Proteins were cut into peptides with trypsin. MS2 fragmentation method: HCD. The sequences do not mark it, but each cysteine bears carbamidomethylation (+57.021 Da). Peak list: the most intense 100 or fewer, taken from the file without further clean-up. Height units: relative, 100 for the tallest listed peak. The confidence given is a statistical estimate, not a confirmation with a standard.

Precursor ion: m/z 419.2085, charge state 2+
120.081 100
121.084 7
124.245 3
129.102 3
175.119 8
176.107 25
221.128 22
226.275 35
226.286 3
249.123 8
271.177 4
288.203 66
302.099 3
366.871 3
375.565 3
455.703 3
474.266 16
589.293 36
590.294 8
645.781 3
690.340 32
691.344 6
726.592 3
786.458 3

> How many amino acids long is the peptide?
The peptide has 7 residues.

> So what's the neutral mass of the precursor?
Result 836.402 Da; calc: (m/z − 1.00728) × 2.

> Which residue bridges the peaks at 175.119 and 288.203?
Subtraction gives 113.084, which matches the residue mass of leucine or isoleucine (L/I) (113.084).

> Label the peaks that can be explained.
175.12 y(1) | 288.20 y(2) | 474.27 y(4) | 589.29 y(5) | 690.34 y(6) | 249.12 b(2) | 271.18 y(2)-NH3 | 221.13 a(2) | 302.10 DAD internal | 120.08 immonium F | 121.08 immonium F isotope | 590.29 y(5) isotope | 691.34 y(6) isotope

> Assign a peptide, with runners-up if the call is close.
1. FTDADLR (99%)

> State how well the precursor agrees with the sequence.
Error in ppm: -0.5 (calculated m/z 419.2087).